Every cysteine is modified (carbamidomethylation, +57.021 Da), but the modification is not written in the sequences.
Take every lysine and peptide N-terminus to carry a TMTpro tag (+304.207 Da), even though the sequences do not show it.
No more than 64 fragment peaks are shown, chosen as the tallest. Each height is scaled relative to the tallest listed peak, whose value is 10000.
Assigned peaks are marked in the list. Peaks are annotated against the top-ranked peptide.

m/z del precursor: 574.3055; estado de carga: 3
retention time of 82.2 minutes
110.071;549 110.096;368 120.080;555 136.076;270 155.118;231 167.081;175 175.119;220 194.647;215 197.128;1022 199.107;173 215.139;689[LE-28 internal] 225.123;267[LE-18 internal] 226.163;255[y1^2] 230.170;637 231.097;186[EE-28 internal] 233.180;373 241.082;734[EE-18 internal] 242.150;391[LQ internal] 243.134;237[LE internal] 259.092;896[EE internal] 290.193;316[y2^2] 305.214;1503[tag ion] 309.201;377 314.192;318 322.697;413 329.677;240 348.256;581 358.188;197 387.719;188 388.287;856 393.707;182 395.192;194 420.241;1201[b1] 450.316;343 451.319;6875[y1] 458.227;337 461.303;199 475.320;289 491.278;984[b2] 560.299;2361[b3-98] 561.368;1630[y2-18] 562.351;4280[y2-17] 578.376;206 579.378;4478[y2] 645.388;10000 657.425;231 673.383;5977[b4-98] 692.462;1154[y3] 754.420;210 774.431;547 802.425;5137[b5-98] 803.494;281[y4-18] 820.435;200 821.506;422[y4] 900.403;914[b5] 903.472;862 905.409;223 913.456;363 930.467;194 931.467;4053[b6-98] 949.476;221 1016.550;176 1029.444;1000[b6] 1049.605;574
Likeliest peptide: DAS(ph)LEELQK [high, 99%]
Mass error: +0.3 ppm | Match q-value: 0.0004 | Protein match: Stathmin-3 (Stmn3, Q9JHU6)

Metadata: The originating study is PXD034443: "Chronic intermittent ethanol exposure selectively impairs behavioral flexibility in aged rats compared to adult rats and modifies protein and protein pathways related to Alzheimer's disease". Species: Rattus norvegicus. Sample conditions: material: hippocampus; time: aged (70 weeks old at start); extract: phosphopeptide enrichment; tmt mix: ethanol gavage and water gavage rats; fraction: 4. Proteolytic enzyme: trypsin. The mass spectrometer used for acquisition was Q Exactive HF.